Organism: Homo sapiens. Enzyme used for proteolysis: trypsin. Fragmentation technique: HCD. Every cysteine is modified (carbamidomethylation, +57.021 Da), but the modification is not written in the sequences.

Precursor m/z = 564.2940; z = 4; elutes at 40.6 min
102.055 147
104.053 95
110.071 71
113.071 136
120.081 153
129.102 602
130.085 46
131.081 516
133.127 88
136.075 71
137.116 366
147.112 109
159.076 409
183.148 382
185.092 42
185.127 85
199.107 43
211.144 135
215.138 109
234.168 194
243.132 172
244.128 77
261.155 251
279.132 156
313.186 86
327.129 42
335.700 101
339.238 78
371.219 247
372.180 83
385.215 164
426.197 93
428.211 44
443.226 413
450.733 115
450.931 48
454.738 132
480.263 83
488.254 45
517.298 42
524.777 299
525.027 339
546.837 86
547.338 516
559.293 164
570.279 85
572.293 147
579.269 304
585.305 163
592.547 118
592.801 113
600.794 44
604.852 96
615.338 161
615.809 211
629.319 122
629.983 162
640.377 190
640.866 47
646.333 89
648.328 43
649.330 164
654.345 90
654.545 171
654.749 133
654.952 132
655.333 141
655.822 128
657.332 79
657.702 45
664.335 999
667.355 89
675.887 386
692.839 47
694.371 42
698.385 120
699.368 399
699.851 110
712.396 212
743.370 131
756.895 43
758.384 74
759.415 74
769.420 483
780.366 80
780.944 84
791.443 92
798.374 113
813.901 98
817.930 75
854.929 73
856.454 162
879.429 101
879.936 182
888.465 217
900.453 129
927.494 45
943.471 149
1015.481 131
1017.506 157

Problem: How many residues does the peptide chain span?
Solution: 21 residues in total.

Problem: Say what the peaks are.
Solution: 147.112: y1, 261.155: y2, 131.081: y2 2+, 615.338: y5, 712.396: y6, 769.420: y7, 385.215: y7 2+, 900.453: y8, 450.733: y8 2+, 1015.481: y9, 572.293: y10 2+, 615.809: y11 2+, 664.335: y12 2+, 443.226: y12 3+, 699.851: y13 2+, 813.901: y15 2+, 879.429: y16 2+, 943.471: y17 2+, 629.319: y17 3+, 699.368: y19 3+, 524.777: y19 4+, 159.076: b2, 743.370: b7, 856.454: b8, 927.494: b9, 129.102: y1-H2O, 130.085: y1-NH3, 244.128: y2-NH3, 655.333: y12-H2O 2+, 655.822: y12-NH3 2+, 313.186: PSK internal, 339.238: PIK internal, 428.211: PSKD internal, 488.254: IKMD internal, 585.305: PIKMD internal, 698.385: PIKMDL internal, 102.055: Imm-E, 104.053: Imm-M, 525.027: y19 4+ 13C, 879.936: y16 2+ 13C

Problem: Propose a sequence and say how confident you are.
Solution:
* ASPIKMDLAPSKDMGPPKENK (confidence 0.99)